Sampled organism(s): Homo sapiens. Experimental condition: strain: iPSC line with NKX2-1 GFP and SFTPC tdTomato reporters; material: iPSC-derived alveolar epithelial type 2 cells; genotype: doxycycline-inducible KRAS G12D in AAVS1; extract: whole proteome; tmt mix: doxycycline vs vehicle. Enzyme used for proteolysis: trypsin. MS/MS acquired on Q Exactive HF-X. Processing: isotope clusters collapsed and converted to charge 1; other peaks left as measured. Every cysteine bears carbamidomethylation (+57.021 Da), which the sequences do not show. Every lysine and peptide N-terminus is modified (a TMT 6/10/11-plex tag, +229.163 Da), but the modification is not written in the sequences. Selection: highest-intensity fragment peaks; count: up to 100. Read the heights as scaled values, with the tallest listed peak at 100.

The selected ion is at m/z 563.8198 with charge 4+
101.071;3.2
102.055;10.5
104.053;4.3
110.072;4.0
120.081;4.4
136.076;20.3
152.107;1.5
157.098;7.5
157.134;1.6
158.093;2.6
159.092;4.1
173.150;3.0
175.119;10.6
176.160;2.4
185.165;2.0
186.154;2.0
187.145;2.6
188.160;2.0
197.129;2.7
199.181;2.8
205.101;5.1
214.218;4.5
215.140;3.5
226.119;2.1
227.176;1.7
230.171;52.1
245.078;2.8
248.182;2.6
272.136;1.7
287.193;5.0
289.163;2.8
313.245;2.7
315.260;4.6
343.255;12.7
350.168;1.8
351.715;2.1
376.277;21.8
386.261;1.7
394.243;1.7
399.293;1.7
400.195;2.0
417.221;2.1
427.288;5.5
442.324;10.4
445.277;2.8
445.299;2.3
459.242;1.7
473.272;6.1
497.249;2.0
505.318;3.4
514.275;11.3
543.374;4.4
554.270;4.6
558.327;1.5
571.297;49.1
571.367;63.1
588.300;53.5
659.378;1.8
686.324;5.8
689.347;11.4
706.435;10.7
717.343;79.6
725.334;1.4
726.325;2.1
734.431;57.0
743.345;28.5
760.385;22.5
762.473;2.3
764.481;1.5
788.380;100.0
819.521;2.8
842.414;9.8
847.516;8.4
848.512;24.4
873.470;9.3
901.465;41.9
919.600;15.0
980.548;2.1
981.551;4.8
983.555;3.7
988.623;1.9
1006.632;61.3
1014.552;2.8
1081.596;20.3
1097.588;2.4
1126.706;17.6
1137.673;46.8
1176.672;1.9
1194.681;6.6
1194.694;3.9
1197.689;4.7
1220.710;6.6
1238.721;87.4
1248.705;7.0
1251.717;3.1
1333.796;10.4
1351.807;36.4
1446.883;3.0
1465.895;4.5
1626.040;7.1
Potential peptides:
  GWDEALLTMSKGEK (very strong)
PTMs: only the fixed ones; Formula: C92[13C]12H169N20[15N]3O29S; Monoisotopic mass: 2251.2491 Da; Bond coverage: 12 of 13; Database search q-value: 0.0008; Protein: Peptidyl-prolyl cis-trans isomerase FKBP3 (FKBP3, Q00688); Location: 174-187
Peak annotations: [(102.055, "immonium E"), (104.053, "immonium M"), (159.092, "immonium W"), (187.145, "internal LT-28"), (197.129, "internal LT-18"), (199.181, "internal LL-28"), (215.140, "internal LT"), (227.176, "internal LL"), (230.171, "tag ion"), (245.078, "internal DE"), (287.193, "b1"), (376.277, "y1"), (427.288, "internal SK-18"), (445.277, "a2"), (445.299, "internal SK"), (473.272, "b2"), (505.318, "y2"), (588.300, "b3"), (689.347, "a4"), (717.343, "b4"), (760.385, "a5"), (788.380, "b5"), (873.470, "a6"), (901.465, "b6"), (919.600, "y4"), (988.623, "y5-18"), (1006.632, "y5"), (1014.552, "b7"), (1097.588, "b8-18"), (1137.673, "y6"), (1220.710, "y7-18"), (1238.721, "y7"), (1333.796, "y8-18"), (1351.807, "y8"), (1446.883, "y9-18")]